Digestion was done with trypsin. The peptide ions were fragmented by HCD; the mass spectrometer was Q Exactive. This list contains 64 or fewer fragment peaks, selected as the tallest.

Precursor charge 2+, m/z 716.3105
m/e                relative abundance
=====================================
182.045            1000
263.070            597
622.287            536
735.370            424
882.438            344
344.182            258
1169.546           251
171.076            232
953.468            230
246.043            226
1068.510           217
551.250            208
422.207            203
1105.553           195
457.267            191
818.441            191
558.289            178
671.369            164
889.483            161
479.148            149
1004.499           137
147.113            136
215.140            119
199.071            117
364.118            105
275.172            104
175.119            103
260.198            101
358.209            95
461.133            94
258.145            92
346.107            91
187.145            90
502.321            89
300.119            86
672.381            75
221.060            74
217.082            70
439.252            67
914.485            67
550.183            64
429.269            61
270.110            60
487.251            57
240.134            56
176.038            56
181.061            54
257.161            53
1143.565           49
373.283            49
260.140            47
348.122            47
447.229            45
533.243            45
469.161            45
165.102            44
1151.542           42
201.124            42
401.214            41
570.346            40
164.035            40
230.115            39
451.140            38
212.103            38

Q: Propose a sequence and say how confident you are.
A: DM(ox)TDAFLAEM(ox)QK
Estimated confidence: 99%

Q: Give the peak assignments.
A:
147.113 → y1
199.071 → b2-CH4SO
217.082 → int TD
257.161 → y2-H2O
258.145 → y2-NH3
263.070 → b2
275.172 → y2
300.119 → b3-CH4SO
346.107 → b3-H2O
348.122 → int AEM(ox)
358.209 → y3-CH4SO
364.118 → b3
422.207 → y3
461.133 → b4-H2O
479.148 → b4
487.251 → y4-CH4SO
533.243 → y4-H2O
550.183 → b5
551.250 → y4
558.289 → y5-CH4SO
622.287 → y5
671.369 → y6-CH4SO
735.370 → y6
818.441 → y7-CH4SO
882.438 → y7
889.483 → y8-CH4SO
953.468 → y8
1004.499 → y9-CH4SO
1068.510 → y9
1105.553 → y10-CH4SO
1151.542 → y10-H2O
1169.546 → y10

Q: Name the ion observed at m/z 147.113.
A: m/z 147.113 is labelled y1, which refers to the last residue (K), charge 1+.